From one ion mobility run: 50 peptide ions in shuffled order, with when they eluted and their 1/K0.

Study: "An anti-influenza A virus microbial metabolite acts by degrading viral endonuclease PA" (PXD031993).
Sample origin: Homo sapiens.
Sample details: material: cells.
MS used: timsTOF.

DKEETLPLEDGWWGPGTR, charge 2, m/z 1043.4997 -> 1/K0 1.185, RT 65.3 min
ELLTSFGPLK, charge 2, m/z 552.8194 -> 1/K0 0.893, RT 58.8 min
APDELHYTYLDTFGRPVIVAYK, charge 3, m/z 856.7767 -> 1/K0 0.989, RT 62.8 min
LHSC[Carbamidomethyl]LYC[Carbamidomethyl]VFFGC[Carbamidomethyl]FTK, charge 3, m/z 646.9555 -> 1/K0 0.862, RT 73.1 min
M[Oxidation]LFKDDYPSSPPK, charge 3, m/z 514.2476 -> 1/K0 0.782, RT 27.0 min
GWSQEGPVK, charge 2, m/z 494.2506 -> 1/K0 0.816, RT 16.9 min
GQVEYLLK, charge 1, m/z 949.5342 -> 1/K0 1.147, RT 34.1 min
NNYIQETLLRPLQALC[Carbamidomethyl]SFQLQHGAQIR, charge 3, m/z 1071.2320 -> 1/K0 1.249, RT 83.4 min
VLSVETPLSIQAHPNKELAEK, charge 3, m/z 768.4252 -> 1/K0 0.983, RT 42.3 min
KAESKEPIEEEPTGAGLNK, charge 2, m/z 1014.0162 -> 1/K0 1.167, RT 14.1 min
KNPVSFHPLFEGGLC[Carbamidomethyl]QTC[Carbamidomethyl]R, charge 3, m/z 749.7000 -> 1/K0 0.925, RT 44.8 min
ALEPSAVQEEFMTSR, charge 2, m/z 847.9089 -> 1/K0 1.090, RT 51.4 min
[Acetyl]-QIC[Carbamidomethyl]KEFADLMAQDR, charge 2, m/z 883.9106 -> 1/K0 1.093, RT 42.4 min
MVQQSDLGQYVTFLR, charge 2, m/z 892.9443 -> 1/K0 1.114, RT 69.6 min
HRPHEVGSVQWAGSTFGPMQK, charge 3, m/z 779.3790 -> 1/K0 0.940, RT 32.7 min
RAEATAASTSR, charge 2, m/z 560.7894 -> 1/K0 0.879, RT 4.8 min
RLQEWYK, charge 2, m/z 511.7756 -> 1/K0 0.864, RT 17.8 min
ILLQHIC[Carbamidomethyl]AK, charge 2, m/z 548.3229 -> 1/K0 0.912, RT 24.5 min
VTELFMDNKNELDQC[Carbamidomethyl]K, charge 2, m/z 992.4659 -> 1/K0 1.195, RT 38.0 min
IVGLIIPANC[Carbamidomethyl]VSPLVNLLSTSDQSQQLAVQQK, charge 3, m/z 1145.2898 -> 1/K0 1.122, RT 89.0 min
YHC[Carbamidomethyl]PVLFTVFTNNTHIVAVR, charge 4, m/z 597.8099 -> 1/K0 0.870, RT 65.9 min
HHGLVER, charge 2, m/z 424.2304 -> 1/K0 0.794, RT 6.7 min
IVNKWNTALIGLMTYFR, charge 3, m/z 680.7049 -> 1/K0 0.873, RT 85.1 min
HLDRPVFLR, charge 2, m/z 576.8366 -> 1/K0 0.923, RT 25.8 min
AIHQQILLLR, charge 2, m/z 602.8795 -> 1/K0 0.982, RT 38.9 min
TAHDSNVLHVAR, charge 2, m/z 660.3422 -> 1/K0 1.004, RT 9.9 min
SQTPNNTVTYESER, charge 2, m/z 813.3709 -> 1/K0 1.037, RT 13.4 min
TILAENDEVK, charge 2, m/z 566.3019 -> 1/K0 0.928, RT 21.5 min
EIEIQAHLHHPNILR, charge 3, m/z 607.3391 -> 1/K0 0.870, RT 31.9 min
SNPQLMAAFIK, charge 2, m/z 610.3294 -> 1/K0 0.914, RT 56.9 min
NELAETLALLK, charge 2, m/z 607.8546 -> 1/K0 0.964, RT 71.1 min
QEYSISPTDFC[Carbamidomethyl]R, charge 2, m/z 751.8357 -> 1/K0 1.011, RT 43.1 min
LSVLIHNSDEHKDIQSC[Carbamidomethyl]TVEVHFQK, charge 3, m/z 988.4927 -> 1/K0 1.157, RT 35.0 min
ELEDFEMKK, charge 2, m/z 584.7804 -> 1/K0 0.876, RT 23.7 min
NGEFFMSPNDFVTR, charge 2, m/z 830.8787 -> 1/K0 1.077, RT 65.7 min
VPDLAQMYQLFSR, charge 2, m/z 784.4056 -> 1/K0 1.049, RT 83.0 min
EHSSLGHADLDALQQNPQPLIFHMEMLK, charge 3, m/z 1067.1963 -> 1/K0 1.146, RT 67.5 min
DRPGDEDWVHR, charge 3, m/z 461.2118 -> 1/K0 0.769, RT 14.5 min
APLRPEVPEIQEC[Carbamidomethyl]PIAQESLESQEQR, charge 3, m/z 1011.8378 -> 1/K0 1.039, RT 54.0 min
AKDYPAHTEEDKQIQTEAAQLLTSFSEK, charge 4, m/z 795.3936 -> 1/K0 0.900, RT 63.5 min
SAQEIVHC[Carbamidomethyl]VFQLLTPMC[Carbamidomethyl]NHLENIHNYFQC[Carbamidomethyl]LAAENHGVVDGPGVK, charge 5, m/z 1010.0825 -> 1/K0 1.128, RT 88.2 min
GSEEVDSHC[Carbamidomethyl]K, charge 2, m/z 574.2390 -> 1/K0 0.881, RT 6.3 min
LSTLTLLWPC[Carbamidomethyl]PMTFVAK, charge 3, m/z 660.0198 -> 1/K0 0.860, RT 88.6 min
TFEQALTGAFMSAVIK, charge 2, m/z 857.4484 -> 1/K0 1.114, RT 84.5 min
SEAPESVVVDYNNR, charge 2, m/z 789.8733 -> 1/K0 1.044, RT 31.4 min
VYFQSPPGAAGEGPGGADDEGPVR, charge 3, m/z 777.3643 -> 1/K0 0.920, RT 40.8 min
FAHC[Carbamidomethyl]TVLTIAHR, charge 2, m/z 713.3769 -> 1/K0 1.035, RT 23.6 min
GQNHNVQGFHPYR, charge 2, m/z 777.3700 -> 1/K0 1.017, RT 10.4 min
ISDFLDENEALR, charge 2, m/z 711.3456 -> 1/K0 0.975, RT 50.1 min
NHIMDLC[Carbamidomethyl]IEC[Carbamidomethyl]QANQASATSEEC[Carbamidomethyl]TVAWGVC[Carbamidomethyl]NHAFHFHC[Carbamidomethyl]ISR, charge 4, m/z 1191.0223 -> 1/K0 1.155, RT 59.1 min